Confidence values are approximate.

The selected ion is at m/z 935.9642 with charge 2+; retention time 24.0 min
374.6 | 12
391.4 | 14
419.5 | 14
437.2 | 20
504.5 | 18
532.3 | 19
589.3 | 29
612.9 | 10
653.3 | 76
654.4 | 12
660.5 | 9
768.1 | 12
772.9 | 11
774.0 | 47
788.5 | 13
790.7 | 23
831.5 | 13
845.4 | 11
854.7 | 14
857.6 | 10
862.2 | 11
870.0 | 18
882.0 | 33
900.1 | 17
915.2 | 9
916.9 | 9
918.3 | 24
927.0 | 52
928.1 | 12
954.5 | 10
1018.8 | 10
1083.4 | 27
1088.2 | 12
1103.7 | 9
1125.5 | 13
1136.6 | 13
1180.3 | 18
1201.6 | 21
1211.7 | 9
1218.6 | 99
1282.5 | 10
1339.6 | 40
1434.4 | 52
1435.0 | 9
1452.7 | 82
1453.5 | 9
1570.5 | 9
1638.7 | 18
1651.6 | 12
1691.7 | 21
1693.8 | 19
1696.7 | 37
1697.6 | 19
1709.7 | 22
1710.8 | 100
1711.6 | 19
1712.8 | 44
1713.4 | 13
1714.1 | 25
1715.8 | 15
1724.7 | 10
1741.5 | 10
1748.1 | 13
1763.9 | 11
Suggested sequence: (+304.21)-NIGAQSNNDSEYVR - 99%
Elemental formula: C71[13C]7H124N22[15N]2O29
Matched intensity: 41%
Observed mass: 1869.914 Da
Order not shown by the fragments: S6-D9, S10-E11, Y12-V13
Matched peaks: 437.2 = y(3), 532.3 = b(2), 589.3 = b(3), 653.3 = y(5), 654.4 = y(5) isotope, 660.5 = b(4), 788.5 = b(5), 857.6 = b(6)-H2O, 927.0 = parent-H2O++, 1083.4 = y(9), 1201.6 = b(9)-NH3, 1218.6 = b(9), 1282.5 = y(11), 1339.6 = y(12), 1452.7 = y(13), 1453.5 = y(13) isotope, 1696.7 = b(13), 1697.6 = b(13) isotope

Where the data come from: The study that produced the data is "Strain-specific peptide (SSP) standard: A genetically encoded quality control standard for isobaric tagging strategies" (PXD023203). The sample was taken from Mus musculus. Conditions of this sample: material: liver; mixed channels: liver from 8 mouse strains (129S1/SvImJ, A/J, C57BL/6J, CAST/EiJ, NOD/ShiLtJ, NZO/HlLtJ, PWK/PhJ, WSB/EiJ). The peptides result from digestion with trypsin. The measurements used Orbitrap Eclipse as the mass spectrometer and CID for fragmentation. Fragment masses are of low resolution, good to about 0.5 m/z.